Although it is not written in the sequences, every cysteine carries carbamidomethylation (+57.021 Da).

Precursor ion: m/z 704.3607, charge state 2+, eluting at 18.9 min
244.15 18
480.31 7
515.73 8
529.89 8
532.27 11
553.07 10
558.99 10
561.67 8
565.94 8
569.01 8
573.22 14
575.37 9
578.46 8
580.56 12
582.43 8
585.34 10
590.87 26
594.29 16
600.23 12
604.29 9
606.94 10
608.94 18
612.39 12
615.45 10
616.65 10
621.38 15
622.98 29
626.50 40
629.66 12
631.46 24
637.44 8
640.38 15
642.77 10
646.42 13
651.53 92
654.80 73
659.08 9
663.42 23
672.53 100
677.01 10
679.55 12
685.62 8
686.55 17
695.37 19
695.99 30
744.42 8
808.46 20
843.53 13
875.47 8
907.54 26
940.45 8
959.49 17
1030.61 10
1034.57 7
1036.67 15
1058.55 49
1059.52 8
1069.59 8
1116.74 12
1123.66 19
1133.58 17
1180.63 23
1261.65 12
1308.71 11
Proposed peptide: VGAGSEVEM(ox)KEKK
Assignment confidence: 0.99
Modifications: oxidation on M9
Chemical formula: C58H102N16O22S
Intensity explained: 31%
Bonds covered: 11 of 12
Precursor neutral mass: 1406.707 Da
Peaks accounted for:
* 532.27 = y4
* 679.55 = y5
* 808.46 = y6
* 907.54 = y7
* 1036.67 = y8
* 1123.66 = y9
* 1180.63 = y10
* 590.87 = y10(2+)
* 626.50 = y11(2+)
* 1308.71 = y12
* 654.80 = y12(2+)
* 600.23 = b7
* 1133.58 = b11
* 1261.65 = b12
* 582.43 = b7-18
* 695.37 = parent-18(2+)

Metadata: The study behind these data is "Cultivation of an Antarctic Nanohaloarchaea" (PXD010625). Sample details: run type: fraction series; organism: Candidatus Nanohaloarchaeum antarcticus with Halorubrum lacusprofundi (enrichment co-culture); material: cells (whole cell protein extract); extract: SDS-PAGE gel slice, in-gel trypsin digest; fraction: gel slice 52-95 kDa. Proteolysis was carried out with trypsin. The spectra were recorded on Orbitrap Fusion Lumos. Low-resolution MS/MS; allow 0.5 m/z on fragment masses.